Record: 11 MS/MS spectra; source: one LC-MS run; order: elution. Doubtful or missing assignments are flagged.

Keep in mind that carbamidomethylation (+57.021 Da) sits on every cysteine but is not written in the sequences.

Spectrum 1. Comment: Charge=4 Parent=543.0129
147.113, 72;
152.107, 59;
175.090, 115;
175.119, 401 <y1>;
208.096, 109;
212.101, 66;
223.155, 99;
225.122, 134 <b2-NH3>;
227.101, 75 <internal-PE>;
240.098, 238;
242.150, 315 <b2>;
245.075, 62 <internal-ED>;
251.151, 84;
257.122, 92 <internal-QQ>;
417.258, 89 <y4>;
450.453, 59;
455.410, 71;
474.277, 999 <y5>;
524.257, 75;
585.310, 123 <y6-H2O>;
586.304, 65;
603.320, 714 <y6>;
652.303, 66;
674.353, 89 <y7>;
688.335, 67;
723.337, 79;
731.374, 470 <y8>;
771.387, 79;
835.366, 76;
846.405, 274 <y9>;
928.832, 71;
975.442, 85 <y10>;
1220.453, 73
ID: LQQQQRPEDAEDGAEGGGKR
ID confidence: 0.90
Competing matches: none
Modified residues: none | Chemical formula: C86H141N31O35 | Calculated mass: 2168.0206 Da | Mass error: +0.9 ppm | From protein: RNA cytosine C(5)-methyltransferase NSUN2 (NSUN2, Q08J23) | Location: 10-29 | Observed mass: 2168.022 Da

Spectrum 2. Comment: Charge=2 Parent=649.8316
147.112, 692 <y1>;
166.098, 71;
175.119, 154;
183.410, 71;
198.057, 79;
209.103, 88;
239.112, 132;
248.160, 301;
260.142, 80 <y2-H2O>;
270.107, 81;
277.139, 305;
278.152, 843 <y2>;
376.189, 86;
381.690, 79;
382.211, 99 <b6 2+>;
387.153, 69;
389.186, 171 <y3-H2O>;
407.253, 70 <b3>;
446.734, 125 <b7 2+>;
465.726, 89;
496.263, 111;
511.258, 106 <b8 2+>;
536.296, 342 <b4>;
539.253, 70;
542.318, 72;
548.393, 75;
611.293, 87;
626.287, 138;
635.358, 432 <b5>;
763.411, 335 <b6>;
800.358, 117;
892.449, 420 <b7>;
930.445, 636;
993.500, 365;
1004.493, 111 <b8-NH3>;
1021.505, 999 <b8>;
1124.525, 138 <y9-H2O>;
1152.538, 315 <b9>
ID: RIHEVQEEMK
ID confidence: 0.99
Competing matches: none
Modified residues: none | Chemical formula: C54H91N17O18S | Calculated mass: 1297.6449 Da | Mass error: +2.9 ppm | From protein: Ubiquitin conjugation factor E4 B (UBE4B, O95155) | Location: 1047-1056 | Observed mass: 1297.649 Da

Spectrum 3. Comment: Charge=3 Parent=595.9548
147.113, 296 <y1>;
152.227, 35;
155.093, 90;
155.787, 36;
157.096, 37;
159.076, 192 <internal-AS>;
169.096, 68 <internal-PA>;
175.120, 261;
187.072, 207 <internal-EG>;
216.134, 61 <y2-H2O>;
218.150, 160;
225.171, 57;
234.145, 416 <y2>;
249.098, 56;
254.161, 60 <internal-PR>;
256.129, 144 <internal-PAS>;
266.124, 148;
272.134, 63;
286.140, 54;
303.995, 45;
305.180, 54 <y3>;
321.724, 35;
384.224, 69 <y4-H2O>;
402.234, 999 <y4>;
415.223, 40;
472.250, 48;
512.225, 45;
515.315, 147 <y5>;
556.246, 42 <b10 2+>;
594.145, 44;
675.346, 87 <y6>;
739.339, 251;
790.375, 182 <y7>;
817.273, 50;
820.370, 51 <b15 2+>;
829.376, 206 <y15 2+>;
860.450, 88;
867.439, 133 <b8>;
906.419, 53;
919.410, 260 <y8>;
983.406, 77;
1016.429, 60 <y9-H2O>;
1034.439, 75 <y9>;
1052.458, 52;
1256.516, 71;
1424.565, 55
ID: KPRPSEGDEDCLPASK
ID confidence: 0.99
Competing matches: none
Modified residues: only the fixed ones | Chemical formula: C73H120N22O28S | Calculated mass: 1784.8363 Da | Mass error: +3.5 ppm | From protein: Ribonuclease P protein subunit p30 (RPP30, P78346) | Location: 247-262 | Observed mass: 1784.843 Da

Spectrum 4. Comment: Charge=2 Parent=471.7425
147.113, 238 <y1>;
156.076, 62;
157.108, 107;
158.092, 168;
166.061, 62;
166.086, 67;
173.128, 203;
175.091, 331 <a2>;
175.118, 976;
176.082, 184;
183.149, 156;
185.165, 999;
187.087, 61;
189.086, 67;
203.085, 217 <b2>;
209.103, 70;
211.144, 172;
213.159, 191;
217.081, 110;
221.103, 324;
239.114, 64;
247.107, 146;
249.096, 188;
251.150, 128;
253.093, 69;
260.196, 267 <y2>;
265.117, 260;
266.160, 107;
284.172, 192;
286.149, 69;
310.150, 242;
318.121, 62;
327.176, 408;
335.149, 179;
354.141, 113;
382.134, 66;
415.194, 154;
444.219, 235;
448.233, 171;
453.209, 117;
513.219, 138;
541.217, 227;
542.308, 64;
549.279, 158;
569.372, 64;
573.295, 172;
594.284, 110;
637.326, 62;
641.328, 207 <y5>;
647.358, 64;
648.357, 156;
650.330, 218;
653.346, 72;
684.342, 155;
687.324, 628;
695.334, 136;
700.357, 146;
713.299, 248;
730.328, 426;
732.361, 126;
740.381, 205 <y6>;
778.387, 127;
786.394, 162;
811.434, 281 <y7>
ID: MAVEDHLK
ID confidence: 0.90
Competing matches: none
Modified residues: none | Chemical formula: C40H67N11O13S | Calculated mass: 941.4641 Da | Mass error: +6.8 ppm | From protein: [F-actin]-monooxygenase MICAL3 (MICAL3, Q7RTP6) | Location: 1938-1945 | Observed mass: 941.470 Da

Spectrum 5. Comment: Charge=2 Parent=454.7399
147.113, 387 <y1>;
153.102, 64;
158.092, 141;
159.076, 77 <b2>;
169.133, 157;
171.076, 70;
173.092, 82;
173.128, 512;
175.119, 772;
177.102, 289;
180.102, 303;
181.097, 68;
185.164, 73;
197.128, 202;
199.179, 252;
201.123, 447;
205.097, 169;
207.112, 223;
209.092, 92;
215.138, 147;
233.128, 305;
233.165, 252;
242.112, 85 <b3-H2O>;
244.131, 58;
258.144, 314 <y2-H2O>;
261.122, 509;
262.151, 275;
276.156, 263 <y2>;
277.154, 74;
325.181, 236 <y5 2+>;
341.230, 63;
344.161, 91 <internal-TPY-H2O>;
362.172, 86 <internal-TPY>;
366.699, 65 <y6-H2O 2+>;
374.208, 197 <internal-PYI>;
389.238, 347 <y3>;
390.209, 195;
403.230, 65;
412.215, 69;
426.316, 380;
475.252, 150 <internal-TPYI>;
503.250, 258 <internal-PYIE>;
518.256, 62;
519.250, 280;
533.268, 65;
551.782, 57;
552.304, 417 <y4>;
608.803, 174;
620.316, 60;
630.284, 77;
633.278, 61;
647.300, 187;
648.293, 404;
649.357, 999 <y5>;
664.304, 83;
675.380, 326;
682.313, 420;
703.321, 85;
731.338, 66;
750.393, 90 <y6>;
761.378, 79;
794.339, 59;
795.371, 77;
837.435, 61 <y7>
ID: ASTPYIEK
ID confidence: 0.99
Competing matches: none
Modified residues: none | Chemical formula: C41H65N9O14 | Calculated mass: 907.4651 Da | Mass error: +0.2 ppm | From protein: FAST kinase domain-containing protein 4 (TBRG4, Q969Z0) | Location: 63-70 | Observed mass: 907.465 Da

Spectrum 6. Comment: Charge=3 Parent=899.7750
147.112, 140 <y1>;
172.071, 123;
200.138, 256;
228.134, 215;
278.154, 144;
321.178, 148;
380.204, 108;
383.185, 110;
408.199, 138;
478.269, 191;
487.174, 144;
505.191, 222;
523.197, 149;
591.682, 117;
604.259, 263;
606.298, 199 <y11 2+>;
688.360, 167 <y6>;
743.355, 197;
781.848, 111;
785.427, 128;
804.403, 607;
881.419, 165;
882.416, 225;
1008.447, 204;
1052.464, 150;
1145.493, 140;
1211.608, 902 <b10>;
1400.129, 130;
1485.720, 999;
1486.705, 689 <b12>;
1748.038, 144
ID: MELFLMFVSLM[+15.9949]QSFAFALPEDSK
ID confidence: 0.35
Competing matches: MELFLM[+15.9949]FVSLMQSFAFALPEDSK (0.20)
The peaks do not settle the modification site.
Observed mass: 2696.303 Da

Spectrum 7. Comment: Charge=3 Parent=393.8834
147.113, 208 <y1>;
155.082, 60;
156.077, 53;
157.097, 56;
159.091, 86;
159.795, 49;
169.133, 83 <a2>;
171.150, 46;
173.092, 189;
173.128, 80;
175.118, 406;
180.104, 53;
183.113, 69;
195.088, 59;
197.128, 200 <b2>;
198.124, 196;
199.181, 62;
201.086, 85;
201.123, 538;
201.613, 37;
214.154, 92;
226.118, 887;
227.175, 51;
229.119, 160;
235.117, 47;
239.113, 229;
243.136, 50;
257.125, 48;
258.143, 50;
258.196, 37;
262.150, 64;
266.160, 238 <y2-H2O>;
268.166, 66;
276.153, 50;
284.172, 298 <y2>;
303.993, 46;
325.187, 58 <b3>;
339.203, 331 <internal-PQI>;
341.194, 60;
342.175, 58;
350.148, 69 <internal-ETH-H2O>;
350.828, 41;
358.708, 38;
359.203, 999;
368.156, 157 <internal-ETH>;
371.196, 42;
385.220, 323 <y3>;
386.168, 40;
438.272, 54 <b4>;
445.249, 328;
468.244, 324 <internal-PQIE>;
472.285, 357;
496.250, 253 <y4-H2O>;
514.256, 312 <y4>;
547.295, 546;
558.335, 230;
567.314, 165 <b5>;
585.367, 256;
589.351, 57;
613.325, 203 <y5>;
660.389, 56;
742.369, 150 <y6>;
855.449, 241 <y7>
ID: VPQIEVETHK
ID confidence: 0.99
Competing matches: none
Modified residues: none | Chemical formula: C52H86N14O17 | Calculated mass: 1178.6295 Da | Mass error: -1.0 ppm | From protein: Cytoplasmic dynein 1 heavy chain 1 (DYNC1H1, Q14204) | Location: 2552-2561 | Observed mass: 1178.628 Da

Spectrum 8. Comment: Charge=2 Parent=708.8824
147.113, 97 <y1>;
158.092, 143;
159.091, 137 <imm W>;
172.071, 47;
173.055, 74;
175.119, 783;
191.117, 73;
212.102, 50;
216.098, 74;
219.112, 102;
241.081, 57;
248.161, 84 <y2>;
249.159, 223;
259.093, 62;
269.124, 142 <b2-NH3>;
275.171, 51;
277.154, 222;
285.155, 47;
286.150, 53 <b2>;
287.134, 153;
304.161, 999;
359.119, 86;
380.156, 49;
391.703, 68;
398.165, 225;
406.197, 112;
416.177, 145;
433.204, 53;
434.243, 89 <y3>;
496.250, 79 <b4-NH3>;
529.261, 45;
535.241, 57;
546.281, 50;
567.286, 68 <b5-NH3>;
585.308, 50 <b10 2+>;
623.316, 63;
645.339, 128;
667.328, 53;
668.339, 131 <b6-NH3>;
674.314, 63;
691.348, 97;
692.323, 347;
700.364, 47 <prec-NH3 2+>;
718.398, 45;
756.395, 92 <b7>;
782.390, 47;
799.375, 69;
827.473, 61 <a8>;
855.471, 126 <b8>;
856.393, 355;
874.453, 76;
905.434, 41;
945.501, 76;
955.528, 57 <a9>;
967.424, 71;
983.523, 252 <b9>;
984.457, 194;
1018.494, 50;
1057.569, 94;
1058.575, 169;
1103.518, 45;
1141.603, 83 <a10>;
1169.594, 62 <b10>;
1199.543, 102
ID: ERQVATAVQWTK
ID confidence: 0.99
Competing matches: none
Modified residues: none | Chemical formula: C62H101N19O19 | Calculated mass: 1415.7521 Da | Mass error: -1.3 ppm | From protein: Integrin alpha-5 (ITGA5, P08648) | Location: 979-990 | Observed mass: 1415.750 Da

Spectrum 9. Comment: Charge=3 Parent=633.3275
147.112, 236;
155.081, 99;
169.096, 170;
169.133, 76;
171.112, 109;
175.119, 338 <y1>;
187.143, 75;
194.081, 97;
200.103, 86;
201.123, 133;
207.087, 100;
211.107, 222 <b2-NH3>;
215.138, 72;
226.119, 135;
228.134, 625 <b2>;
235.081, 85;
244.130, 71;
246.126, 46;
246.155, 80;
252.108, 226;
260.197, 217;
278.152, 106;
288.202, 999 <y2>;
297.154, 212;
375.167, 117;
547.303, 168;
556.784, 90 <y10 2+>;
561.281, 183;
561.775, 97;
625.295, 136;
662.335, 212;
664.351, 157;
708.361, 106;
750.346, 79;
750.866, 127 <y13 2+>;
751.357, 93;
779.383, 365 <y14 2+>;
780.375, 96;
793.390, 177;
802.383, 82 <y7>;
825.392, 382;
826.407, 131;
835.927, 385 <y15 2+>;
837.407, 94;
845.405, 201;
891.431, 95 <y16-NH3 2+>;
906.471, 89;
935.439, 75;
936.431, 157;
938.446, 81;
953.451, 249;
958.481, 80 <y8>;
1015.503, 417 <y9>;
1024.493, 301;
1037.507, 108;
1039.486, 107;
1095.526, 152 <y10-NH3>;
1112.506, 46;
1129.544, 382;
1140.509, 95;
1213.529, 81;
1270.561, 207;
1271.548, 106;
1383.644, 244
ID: VQLGPYQPGRPAACDLR
ID confidence: 0.99
Competing matches: none
Modified residues: only the fixed ones | Chemical formula: C82H132N26O24S | Calculated mass: 1896.9629 Da | Mass error: -1.1 ppm | From protein: FERM domain-containing protein 8 (FRMD8, Q9BZ67) | Location: 178-194 | Observed mass: 1896.961 Da

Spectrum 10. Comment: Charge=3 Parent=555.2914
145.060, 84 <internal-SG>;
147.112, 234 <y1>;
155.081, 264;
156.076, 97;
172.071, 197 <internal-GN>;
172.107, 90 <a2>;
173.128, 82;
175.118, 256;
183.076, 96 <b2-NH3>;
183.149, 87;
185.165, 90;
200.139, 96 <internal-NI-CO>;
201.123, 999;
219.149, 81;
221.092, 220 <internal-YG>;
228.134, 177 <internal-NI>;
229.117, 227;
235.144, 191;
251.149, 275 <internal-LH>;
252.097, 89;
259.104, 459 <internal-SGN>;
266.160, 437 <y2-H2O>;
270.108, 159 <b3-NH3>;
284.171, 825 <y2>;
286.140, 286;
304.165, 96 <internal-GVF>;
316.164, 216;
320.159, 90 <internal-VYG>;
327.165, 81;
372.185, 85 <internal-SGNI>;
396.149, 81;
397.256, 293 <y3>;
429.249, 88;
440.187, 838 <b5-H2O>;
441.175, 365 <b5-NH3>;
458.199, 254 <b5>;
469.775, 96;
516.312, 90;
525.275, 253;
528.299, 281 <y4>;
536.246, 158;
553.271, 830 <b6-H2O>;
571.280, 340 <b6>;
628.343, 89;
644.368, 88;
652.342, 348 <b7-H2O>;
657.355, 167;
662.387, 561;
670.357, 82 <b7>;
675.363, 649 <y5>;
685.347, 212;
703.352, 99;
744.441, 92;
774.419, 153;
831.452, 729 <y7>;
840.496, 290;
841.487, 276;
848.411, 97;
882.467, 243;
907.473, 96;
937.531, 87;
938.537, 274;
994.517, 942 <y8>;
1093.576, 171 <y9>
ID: QASGNIVYGVFMLHK
ID confidence: 0.99
Competing matches: none
Modified residues: none | Chemical formula: C76H118N20O20S | Calculated mass: 1662.8552 Da | Mass error: -1.7 ppm | From protein: Gamma-interferon-inducible protein 16 (IFI16, Q16666) | Location: 310-324 | Observed mass: 1662.852 Da

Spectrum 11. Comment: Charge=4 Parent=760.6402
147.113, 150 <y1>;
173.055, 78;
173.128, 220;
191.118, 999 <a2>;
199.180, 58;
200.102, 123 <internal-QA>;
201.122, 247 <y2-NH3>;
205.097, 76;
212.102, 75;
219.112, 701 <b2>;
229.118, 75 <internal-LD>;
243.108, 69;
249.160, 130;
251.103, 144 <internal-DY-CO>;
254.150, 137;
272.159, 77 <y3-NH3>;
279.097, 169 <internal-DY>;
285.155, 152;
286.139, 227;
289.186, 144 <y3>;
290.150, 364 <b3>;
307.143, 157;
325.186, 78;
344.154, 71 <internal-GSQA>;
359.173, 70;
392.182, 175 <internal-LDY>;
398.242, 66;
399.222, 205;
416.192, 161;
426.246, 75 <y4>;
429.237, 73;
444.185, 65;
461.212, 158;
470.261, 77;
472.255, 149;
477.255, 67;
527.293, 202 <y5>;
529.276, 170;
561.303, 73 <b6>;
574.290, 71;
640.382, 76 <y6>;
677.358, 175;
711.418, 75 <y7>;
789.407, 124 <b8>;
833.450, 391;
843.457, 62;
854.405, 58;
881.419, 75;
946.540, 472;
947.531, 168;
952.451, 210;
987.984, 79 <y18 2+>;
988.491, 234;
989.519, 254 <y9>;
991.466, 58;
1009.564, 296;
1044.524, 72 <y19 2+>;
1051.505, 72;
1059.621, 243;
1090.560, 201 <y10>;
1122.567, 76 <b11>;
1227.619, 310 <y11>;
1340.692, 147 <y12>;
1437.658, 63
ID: AFAASLLDYIGSQAQYLHTFMAITHAAK
ID confidence: 0.99
Competing matches: none
Modified residues: none | Chemical formula: C140H211N35O39S | Calculated mass: 3038.5324 Da | Mass error: -0.2 ppm | From protein: DnaJ homolog subfamily C member 13 (DNAJC13, O75165) | Location: 1709-1736 | Observed mass: 3038.532 Da

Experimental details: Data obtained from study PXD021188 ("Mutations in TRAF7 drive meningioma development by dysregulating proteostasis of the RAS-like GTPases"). Derived from Homo sapiens. Sample details: material: primary meningeal cells; extract: tryptic digest, total proteome. The peptides result from digestion with trypsin. The instrument was Q Exactive HF.